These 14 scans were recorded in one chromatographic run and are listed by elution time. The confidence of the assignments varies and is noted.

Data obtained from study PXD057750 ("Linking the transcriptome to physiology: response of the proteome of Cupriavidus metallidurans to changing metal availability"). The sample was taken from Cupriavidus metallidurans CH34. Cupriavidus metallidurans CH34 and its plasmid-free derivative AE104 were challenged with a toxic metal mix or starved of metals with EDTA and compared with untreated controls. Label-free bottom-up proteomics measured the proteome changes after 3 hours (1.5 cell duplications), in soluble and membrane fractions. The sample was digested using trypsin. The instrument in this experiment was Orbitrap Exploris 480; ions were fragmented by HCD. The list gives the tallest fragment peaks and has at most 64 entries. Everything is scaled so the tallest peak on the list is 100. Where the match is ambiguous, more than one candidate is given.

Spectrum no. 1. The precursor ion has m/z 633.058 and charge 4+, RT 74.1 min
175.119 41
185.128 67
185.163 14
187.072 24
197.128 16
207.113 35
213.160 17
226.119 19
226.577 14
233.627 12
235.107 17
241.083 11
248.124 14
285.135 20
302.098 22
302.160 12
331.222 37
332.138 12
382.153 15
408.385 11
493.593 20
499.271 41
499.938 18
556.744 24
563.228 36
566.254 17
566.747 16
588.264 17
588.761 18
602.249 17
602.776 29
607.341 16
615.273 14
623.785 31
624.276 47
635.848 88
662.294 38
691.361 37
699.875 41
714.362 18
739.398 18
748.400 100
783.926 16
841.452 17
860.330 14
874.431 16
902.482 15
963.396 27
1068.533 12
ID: HFDYVN(deam)ADAPQGGTLTLANPDRR [very likely]
Order taken from the database: H1-F2, D3-Y4, N6-D8, G13-T16, L17-D21
Labelled peaks: 175.12 -> y1, 331.22 -> y2, 841.45 -> y7, 607.34 -> y11++, 635.85 -> y12++, 699.88 -> y13++, 748.40 -> y14++, 499.27 -> y14+++, 783.93 -> y15++, 285.14 -> b2, 563.23 -> b4, 662.29 -> b5, 963.40 -> b8, 691.36 -> y13-NH3++, 739.40 -> y14-H2O++, 382.15 -> b3-H2O, 185.13 -> internal LA, 187.07 -> internal N(deam)A, 226.12 -> internal PQ, 302.10 -> internal N(deam)AD

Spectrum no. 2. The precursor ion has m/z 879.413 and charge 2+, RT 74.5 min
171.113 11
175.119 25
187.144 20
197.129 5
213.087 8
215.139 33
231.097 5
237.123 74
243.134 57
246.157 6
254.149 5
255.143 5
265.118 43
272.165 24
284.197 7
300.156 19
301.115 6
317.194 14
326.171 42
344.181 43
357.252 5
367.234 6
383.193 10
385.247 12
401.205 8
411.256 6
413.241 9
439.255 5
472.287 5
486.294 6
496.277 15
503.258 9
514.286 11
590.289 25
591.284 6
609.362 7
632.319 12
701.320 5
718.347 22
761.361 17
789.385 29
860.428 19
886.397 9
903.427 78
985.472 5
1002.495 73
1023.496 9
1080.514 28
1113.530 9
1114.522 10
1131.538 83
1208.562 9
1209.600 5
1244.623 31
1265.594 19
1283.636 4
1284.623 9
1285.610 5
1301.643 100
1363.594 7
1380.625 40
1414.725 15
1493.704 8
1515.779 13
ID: TYIN(deam)GQGYVEC(cam)SLPR [very likely]
Order taken from the database: T1-Y2, S12-P14
Labelled peaks: 175.12 -> y1, 472.29 -> y4, 632.32 -> y5, 761.36 -> y6, 860.43 -> y7, 1023.50 -> y8, 1080.51 -> y9, 1208.56 -> y10, 1265.59 -> y11, 1380.63 -> y12, 1493.70 -> y13, 265.12 -> b2, 255.14 -> y2-NH3, 1363.59 -> y12-NH3, 237.12 -> a2, 301.12 -> internal N(deam)GQ

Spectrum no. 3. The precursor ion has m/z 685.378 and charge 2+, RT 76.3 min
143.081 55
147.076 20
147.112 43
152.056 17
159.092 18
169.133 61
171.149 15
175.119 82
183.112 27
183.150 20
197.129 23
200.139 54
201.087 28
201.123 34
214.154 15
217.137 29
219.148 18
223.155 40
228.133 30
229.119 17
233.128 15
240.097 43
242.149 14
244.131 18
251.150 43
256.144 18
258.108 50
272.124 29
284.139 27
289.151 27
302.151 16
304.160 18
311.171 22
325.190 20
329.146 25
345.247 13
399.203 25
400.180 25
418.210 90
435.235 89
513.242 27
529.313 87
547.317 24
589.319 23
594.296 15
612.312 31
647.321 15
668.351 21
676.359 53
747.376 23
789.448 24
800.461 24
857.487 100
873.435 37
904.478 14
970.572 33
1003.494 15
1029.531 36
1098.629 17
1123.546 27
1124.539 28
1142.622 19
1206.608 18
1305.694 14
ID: AAEQLGGPVW(ox)VVK [likely]
Labelled peaks: 147.11 -> y1, 345.25 -> y3, 547.32 -> y4, 800.46 -> y7, 857.49 -> y8, 970.57 -> y9, 1098.63 -> y10, 143.08 -> b2, 272.12 -> b3, 400.18 -> b4, 529.31 -> y4-H2O, 1206.61 -> b12-NH3, 244.13 -> a3, 228.13 -> internal LGG, 311.17 -> internal GGPV, 329.15 -> internal AEQ, 399.20 -> internal PVW(ox), 159.09 -> Imm-W

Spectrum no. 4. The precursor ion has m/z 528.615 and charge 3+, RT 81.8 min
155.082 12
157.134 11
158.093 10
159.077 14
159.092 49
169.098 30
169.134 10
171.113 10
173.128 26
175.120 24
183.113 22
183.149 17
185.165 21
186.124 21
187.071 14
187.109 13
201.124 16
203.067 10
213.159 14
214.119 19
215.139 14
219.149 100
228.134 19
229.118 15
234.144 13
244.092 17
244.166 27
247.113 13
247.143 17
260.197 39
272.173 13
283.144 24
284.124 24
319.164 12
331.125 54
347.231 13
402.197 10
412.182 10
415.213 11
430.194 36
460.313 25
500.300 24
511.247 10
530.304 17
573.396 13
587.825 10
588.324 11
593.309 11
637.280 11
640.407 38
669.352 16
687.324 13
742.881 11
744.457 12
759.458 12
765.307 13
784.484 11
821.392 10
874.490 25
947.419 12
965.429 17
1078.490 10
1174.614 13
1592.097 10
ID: VFYDK(cam)DADLSLIK [likely]
Labelled peaks: 260.20 -> y2, 460.31 -> y4, 573.40 -> y5, 759.46 -> y7, 874.49 -> y8, 530.30 -> y9++, 1174.61 -> y10, 587.83 -> y10++, 669.35 -> y11++, 742.88 -> y12++, 247.14 -> b2, 219.15 -> a2, 588.32 -> y10++ iso1

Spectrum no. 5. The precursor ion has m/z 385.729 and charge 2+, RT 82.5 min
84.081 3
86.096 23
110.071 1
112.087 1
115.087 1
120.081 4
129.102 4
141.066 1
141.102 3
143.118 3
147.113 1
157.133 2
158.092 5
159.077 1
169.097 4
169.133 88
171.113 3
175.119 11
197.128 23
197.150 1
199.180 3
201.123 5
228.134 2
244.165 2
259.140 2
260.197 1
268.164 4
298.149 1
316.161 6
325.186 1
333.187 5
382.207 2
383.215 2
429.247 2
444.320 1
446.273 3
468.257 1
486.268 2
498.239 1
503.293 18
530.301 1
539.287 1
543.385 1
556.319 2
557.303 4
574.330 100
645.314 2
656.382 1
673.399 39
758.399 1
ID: PVAGLGTR [near certain]
Order taken from the database: G6-T7
Labelled peaks: 175.12 -> y1, 333.19 -> y3, 446.27 -> y4, 503.29 -> y5, 574.33 -> y6, 673.40 -> y7, 197.13 -> b2, 268.16 -> b3, 325.19 -> b4, 158.09 -> y1-NH3, 259.14 -> y2-NH3, 316.16 -> y3-NH3, 429.25 -> y4-NH3, 486.27 -> y5-NH3, 556.32 -> y6-H2O, 557.30 -> y6-NH3, 169.13 -> a2, 141.07 -> internal GT-H2O, 143.12 -> internal VA-CO, 159.08 -> internal GT, 171.11 -> internal VA, 228.13 -> internal VAG, 86.10 -> Imm-L/I, 112.09 -> Imm-R-NH3

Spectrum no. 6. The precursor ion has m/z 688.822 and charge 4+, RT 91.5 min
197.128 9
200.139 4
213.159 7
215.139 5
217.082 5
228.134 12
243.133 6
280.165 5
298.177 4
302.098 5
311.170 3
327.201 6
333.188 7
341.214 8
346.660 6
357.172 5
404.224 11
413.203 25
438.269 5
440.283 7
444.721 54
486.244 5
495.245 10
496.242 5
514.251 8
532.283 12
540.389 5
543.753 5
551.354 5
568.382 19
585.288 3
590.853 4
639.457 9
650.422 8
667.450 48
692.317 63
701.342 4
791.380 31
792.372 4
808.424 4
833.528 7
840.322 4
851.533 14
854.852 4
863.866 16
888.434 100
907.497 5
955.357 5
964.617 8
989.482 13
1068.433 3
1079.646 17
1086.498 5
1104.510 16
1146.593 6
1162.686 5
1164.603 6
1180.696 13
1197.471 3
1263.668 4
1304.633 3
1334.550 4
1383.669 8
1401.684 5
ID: AN(deam)GEIVIQSLPGHTHELDEFNC(cam)DR [likely]
Labelled peaks: 840.32 -> y6, 955.36 -> y7, 1068.43 -> y8, 1197.47 -> y9, 1334.55 -> y10, 863.87 -> y14++, 585.29 -> b6, 217.08 -> y3-NH3++, 854.85 -> y14-H2O++, 808.42 -> b8-H2O, 1401.68 -> b14-NH3, 701.34 -> b14-NH3++, 1086.50 -> b20-NH3++

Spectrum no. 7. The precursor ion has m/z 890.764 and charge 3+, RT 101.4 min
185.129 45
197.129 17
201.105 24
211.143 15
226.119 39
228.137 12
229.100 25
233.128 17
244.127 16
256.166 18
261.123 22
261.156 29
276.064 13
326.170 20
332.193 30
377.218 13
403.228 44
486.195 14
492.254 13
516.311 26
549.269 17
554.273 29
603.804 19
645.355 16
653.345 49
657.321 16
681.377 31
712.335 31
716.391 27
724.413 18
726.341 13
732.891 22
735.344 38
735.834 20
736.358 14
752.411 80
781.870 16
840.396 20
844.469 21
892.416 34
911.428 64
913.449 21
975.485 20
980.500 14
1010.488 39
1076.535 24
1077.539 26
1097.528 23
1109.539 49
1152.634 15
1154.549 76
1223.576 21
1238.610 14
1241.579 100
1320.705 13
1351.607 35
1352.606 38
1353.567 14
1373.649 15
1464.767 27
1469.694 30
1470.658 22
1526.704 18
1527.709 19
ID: VPYLAHAPMEPLN(deam)C(cam)TMQAEIAANK [very likely]
Order taken from the database: V1-P2, Y3-H6, N13-C14, N23-K24
Labelled peaks: 261.16 -> y2, 332.19 -> y3, 403.23 -> y4, 516.31 -> y5, 645.36 -> y6, 716.39 -> y7, 844.47 -> y8, 975.49 -> y9, 1076.54 -> y10, 1351.61 -> y12, 911.43 -> y16++, 197.13 -> b2, 681.38 -> b6, 752.41 -> b7, 980.50 -> b9, 1109.54 -> b10, 603.80 -> b11++, 244.13 -> y2-NH3, 724.41 -> a7, 256.17 -> internal IAA, 326.17 -> internal PLN(deam), 653.35 -> internal PYLAHA, 1077.54 -> y10 iso1, 1352.61 -> y12 iso1

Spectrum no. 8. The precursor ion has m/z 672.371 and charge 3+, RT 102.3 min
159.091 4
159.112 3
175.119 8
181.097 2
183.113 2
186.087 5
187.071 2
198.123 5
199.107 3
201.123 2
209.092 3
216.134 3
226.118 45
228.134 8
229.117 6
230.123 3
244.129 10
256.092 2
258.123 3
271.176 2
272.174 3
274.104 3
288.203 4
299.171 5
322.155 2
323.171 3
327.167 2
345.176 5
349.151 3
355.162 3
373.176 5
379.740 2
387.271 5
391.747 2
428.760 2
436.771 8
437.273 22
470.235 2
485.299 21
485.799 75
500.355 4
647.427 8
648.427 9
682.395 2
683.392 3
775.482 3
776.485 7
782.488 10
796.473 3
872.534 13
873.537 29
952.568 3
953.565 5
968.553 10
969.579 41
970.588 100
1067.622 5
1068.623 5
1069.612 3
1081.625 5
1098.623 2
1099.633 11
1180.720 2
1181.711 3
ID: AGVAWYGQLVGEPTALKPR selected as M+2 [very likely]
Order taken from the database: A1-V3, W5-Y6, G7-L9, G11-E12, P13-K17
Labelled peaks: 175.12 -> y1, 272.17 -> y2, 782.49 -> y7, 391.75 -> y7++, 968.55 -> y9, 1067.62 -> y10, 683.39 -> y13++, 228.13 -> b3, 299.17 -> b4, 271.18 -> a4, 159.09 -> Imm-W, 1068.62 -> y10 iso1

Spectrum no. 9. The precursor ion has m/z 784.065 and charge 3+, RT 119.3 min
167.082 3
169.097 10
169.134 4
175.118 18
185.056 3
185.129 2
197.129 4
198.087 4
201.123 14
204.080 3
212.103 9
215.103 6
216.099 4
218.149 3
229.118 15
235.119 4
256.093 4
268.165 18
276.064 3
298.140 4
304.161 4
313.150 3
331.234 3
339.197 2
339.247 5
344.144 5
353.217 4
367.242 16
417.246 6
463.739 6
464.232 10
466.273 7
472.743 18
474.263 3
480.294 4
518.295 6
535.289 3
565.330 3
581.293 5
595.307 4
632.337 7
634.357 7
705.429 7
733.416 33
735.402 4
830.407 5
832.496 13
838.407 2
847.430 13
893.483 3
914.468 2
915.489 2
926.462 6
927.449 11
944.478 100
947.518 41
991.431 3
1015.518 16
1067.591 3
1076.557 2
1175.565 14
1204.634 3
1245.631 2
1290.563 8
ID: VPAVVN(-nh3)GLVDLDC(cam)APNTNTLER [likely]
Labelled peaks: 175.12 -> y1, 304.16 -> y2, 417.25 -> y3, 518.30 -> y4, 632.34 -> y5, 847.43 -> y7, 944.48 -> y8, 472.74 -> y8++, 1015.52 -> y9, 1290.56 -> y11, 197.13 -> b2, 268.17 -> b3, 733.42 -> b8, 832.50 -> b9, 947.52 -> b10, 830.41 -> y7-NH3, 926.46 -> y8-H2O, 927.45 -> y8-NH3, 463.74 -> y8-H2O++, 464.23 -> y8-NH3++, 169.13 -> a2, 705.43 -> a8, 169.10 -> internal PA, 198.09 -> internal NT-H2O, 201.12 -> internal DL-CO, 212.10 -> internal PN, 215.10 -> internal VD, 216.10 -> internal NT, 229.12 -> internal DL, 276.06 -> internal DC(cam), 313.15 -> internal PNT, 344.14 -> internal DLD

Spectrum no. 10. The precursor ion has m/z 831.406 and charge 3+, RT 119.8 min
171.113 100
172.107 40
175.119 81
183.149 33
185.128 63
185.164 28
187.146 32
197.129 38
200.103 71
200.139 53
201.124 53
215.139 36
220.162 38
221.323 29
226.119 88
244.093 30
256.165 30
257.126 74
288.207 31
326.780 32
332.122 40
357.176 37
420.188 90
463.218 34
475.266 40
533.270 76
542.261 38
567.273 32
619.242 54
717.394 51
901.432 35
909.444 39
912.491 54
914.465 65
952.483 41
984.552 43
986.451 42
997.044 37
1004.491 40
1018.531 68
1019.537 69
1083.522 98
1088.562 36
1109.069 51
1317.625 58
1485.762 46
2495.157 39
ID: (cam)-AAGYIIAYVDVTDPQQYEQYK [toss-up]
Labelled peaks: 567.27 -> y4, 986.45 -> y7, 1083.52 -> y8, 542.26 -> y8++, 200.10 -> b2, 257.13 -> b3, 420.19 -> b4, 533.27 -> b5, 717.39 -> b7, 172.11 -> a2

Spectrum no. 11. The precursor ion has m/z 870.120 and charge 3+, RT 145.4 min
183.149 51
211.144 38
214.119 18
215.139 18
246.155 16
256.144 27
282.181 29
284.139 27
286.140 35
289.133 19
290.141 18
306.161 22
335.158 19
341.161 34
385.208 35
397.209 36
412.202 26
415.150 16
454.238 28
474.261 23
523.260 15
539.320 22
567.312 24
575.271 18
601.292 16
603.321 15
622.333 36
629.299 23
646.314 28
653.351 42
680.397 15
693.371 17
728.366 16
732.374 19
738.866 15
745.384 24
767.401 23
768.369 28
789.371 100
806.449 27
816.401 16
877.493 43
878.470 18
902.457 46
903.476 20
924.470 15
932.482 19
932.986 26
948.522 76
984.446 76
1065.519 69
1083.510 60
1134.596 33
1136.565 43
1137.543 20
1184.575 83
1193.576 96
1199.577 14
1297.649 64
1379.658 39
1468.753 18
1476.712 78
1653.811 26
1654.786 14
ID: VGLDFNVPIAN(deam)GILTVDTDAQAHAR [very likely]
Order taken from the database: V1-D4, F5-N6, P8-I9, A10-I13, D17-T18, A20-H23, A24-R25
Labelled peaks: 246.16 -> y2, 653.35 -> y6, 768.37 -> y7, 984.45 -> y9, 1083.51 -> y10, 1184.58 -> y11, 1297.65 -> y12, 1653.81 -> y16, 932.48 -> y18++, 385.21 -> b4, 646.31 -> b6, 745.38 -> b7, 1065.52 -> y10-H2O, 629.30 -> b6-NH3, 728.37 -> b7-NH3, 282.18 -> internal PIA, 286.14 -> internal GLD, 397.21 -> internal PIAN(deam), 567.31 -> internal PIAN(deam)GI, 932.99 -> y18++ iso1

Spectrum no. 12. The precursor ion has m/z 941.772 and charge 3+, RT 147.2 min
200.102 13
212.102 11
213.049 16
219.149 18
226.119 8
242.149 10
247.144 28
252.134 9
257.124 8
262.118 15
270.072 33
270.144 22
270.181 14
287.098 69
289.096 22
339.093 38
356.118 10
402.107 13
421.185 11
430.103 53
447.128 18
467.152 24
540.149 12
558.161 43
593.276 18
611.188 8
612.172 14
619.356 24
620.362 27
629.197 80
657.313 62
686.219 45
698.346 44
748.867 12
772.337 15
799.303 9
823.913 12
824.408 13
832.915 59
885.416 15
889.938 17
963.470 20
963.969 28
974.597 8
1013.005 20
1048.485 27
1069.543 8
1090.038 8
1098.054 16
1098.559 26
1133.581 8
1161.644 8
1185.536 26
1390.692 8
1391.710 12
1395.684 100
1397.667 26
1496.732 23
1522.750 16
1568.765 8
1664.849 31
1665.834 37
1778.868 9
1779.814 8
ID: unassigned

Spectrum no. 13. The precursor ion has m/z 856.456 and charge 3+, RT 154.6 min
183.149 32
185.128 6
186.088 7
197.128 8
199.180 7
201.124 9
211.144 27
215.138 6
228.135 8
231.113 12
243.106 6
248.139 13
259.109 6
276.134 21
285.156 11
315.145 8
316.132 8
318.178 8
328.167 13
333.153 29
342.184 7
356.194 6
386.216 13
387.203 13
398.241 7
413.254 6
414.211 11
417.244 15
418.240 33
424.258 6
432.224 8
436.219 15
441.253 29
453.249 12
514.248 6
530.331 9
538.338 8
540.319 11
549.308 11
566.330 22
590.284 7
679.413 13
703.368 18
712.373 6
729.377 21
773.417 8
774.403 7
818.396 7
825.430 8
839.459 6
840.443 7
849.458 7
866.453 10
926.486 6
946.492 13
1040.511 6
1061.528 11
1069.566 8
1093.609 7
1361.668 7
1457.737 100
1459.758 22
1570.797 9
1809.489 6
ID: QFGVPLAGNLIPWIDKDLGN(deam)GVSR [very likely]
Order taken from the database: Q1-F2, P5-L10, P12-I14, G19-N20, G21-R24
Labelled peaks: 418.24 -> y4, 590.28 -> y6, 703.37 -> y7, 818.40 -> y8, 946.49 -> y9, 1061.53 -> y10, 1457.74 -> y13, 729.38 -> y13++, 1570.80 -> y14, 276.13 -> b2, 333.15 -> b3, 432.22 -> b4, 259.11 -> b2-NH3, 315.15 -> b3-H2O, 316.13 -> b3-NH3, 414.21 -> b4-H2O, 866.45 -> b9-H2O, 1093.61 -> b11-NH3, 248.14 -> a2, 183.15 -> internal PL-CO, 185.13 -> internal LA, 197.13 -> internal VP, 211.14 -> internal PL, 228.14 -> internal NL, 243.11 -> internal AGN, 285.16 -> internal GNL, 356.19 -> internal LAGN, 398.24 -> internal GNLI, 566.33 -> internal PLAGNL

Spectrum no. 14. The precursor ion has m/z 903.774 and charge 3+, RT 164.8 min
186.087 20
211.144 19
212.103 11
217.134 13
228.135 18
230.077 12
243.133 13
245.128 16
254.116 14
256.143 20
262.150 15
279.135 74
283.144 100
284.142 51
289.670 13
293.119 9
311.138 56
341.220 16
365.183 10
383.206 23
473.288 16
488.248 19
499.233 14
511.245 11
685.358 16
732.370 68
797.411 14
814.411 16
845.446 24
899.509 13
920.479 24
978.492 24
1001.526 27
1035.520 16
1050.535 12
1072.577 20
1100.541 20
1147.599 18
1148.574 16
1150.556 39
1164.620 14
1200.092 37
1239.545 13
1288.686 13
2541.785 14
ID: FYVTEDDFVVLASEAGVLPFPESR and a sodium ion in place of a proton (+21.982 Da), position not fixed by the fragments [very likely]
Labelled peaks: 262.15 -> y2, 488.25 -> y4, 732.37 -> y6, 845.45 -> y7, 1001.53 -> y9, 1072.58 -> y10, 797.41 -> y15++, 920.48 -> y17++, 1035.52 -> y19++, 1150.56 -> y21++, 1200.09 -> y22++, 311.14 -> b2, 511.25 -> b4, 245.13 -> y2-NH3, 283.14 -> a2, 211.14 -> internal LP, 228.14 -> internal AGV, 341.22 -> internal AGVL